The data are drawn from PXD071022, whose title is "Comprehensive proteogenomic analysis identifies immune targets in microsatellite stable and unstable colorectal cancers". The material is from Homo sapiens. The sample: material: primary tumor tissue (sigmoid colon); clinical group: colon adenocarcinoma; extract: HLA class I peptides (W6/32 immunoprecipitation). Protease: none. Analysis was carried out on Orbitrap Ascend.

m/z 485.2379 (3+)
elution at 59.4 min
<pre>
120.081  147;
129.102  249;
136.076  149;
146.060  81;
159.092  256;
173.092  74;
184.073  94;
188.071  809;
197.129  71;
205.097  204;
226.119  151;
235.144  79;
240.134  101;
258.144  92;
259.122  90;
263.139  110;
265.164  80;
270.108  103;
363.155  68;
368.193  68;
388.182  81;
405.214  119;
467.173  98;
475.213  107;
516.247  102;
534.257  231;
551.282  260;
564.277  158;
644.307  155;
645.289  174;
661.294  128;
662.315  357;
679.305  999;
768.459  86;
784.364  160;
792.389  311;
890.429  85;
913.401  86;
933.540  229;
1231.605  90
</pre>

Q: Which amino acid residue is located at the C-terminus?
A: It is tryptophan (W).

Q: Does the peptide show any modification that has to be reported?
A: No, none.

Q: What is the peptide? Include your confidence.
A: KEFEQIDKSGSW (99%)

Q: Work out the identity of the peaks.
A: y6 679.305 | b5 662.315 | y7 792.389 | immonium W 159.092 | b4 534.257 | y1 205.097 | b5-NH3 645.289 | y5 564.277 | b5-H2O 644.307 | immonium F 120.081 | y6-H2O 661.294 | b3 405.214 | b4-H2O 516.247 | b2-H2O 240.134 | b2 258.144 | b11-H2O 1231.605 | b7 890.429 | int(DKSG) 388.182

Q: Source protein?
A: Tyrosine-protein phosphatase non-receptor type 1 (PTPN1, P18031), residues 5 to 16.

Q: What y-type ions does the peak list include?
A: y1, y5, y6 and y7.